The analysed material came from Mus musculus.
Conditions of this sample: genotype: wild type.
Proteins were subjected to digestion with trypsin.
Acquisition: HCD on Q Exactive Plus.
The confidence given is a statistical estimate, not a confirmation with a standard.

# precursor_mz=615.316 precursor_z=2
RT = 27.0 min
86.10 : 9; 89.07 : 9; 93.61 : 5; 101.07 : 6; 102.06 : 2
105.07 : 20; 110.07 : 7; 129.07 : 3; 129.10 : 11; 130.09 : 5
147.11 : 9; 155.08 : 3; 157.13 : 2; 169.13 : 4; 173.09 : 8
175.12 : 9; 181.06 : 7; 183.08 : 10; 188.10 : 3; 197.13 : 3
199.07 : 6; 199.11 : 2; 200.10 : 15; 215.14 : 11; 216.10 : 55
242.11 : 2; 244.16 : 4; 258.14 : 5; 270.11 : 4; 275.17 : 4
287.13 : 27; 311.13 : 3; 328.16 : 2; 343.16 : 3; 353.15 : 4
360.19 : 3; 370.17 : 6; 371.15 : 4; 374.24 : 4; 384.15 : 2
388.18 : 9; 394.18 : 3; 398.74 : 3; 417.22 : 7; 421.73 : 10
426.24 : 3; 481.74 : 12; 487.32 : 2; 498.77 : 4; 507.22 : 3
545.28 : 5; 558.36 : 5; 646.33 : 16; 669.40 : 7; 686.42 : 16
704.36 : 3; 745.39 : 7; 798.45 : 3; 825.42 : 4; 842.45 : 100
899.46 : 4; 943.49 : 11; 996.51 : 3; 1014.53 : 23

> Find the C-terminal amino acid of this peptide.
Arginine [R].

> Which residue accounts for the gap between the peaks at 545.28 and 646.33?
gap=101.05; residue=threonine (T); residue mass=101.05

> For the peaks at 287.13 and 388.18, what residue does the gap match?
The two peaks differ by 101.05; this matches threonine (T), residue mass 101.05.

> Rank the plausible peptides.
  SQATPVTQGQGR: 0.99

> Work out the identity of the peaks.
| m/z | ion |
|---|---|
| 842.45 | y_8 |
| 216.10 | b_2 |
| 287.13 | b_3 |
| 1014.53 | y_10 |
| 646.33 | y_6 |
| 200.10 | int QA |
| 943.49 | y_9 |
| 421.73 | y_8++ |
| 175.12 | y_1 |
| 388.18 | b_4 |
| 173.09 | int AT |
| 417.22 | y_4 |
| 745.39 | y_7 |
| 370.17 | b_4-H2O |
| 199.07 | b_2-NH3 |
| 101.07 | imm. Q |
| 545.28 | y_5 |
| 498.77 | y_10-H2O++ |
| 169.13 | int PV-CO |
| 270.11 | b_3-NH3 |
| 825.42 | y_8-NH3 |
| 197.13 | int PV |
| 188.10 | a_2 |
| 996.51 | y_10-H2O |
| 155.08 | int AT-H2O |
| 199.11 | int TP |

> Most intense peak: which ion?
The ion y_8 gives the peak at m/z 842.45; it corresponds to the last 8 residues (PVTQGQGR), charge 1+.

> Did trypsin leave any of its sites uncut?
None present.